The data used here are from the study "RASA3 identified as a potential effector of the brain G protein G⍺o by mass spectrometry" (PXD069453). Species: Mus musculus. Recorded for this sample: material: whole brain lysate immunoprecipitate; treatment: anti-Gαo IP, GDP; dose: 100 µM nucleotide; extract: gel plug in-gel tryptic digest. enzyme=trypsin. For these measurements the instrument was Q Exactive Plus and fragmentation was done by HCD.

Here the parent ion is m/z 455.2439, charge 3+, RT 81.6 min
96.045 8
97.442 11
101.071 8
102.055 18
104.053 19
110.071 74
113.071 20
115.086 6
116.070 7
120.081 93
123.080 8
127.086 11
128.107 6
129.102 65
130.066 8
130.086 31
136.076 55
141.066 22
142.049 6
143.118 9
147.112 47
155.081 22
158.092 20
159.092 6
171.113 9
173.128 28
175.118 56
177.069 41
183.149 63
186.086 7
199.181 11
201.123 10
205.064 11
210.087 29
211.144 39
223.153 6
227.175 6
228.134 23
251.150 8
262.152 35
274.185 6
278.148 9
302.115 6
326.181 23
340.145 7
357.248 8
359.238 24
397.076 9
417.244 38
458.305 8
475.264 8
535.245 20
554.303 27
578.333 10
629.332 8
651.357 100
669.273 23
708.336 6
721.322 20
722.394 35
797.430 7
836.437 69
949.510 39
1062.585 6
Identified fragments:
175.118: y1
417.244: y3
554.303: y4
651.357: y5
326.181: y5++
722.394: y6
836.437: y7
949.510: y8
475.264: y8++
205.064: b2
302.115: b3
158.092: y1-NH3
141.066: b2-CH4SO
177.069: a2
102.055: immonium E
104.053: immonium M
110.071: immonium H
Best match: M(+15.99)GPLINAPHLER 99%
PTMs: oxidation on M1 | Bond coverage: 9 of 11 | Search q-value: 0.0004 | From protein: 4-trimethylaminobutyraldehyde dehydrogenase (Aldh9a1, Q9JLJ2) | Taxon: Mus musculus | Residues whose order the peaks leave open: M1-G2, L10-E11